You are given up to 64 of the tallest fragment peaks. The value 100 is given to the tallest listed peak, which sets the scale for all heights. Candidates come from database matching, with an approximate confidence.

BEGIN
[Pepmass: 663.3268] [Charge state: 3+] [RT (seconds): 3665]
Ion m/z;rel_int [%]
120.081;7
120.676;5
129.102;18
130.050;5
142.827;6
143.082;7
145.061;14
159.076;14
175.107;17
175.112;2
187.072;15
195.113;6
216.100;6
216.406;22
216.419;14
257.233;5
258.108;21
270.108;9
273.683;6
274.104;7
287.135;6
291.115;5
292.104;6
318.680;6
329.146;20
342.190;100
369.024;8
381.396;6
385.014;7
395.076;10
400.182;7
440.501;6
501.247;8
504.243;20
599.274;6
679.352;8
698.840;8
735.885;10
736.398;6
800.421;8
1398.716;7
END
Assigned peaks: 175.107 (y_2), 187.072 (b_2), 258.108 (b_3), 329.146 (b_4), 400.182 (b_5), 599.274 (b_8), 159.076 (a_2), 216.100 (internal GAS), 274.104 (internal SDA), 287.135 (internal SAQ)
First choice: DAAAAAGASAQQAGKSISDAAVG - 90%
Chemical formula: C80H134N26O33; Intensity explained: 25%; Backbone bonds with an ion: 6 of 22; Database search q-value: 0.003; Source protein: Stress-induced protein KIN2 (KIN2, P31169); Organism: Arabidopsis thaliana; Measured neutral mass: 1986.959 Da; Peptide ends: one end was not made by the enzyme

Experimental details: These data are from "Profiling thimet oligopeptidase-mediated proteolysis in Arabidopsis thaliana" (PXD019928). This one is from Arabidopsis thaliana. Recorded for this sample: strain: Col-0; material: leaf (rosette); time: 6 weeks; extract: TCA/acetone extract, SCX peptide enrichment. Protein cleavage by trypsin. The data come from Q Exactive HF-X.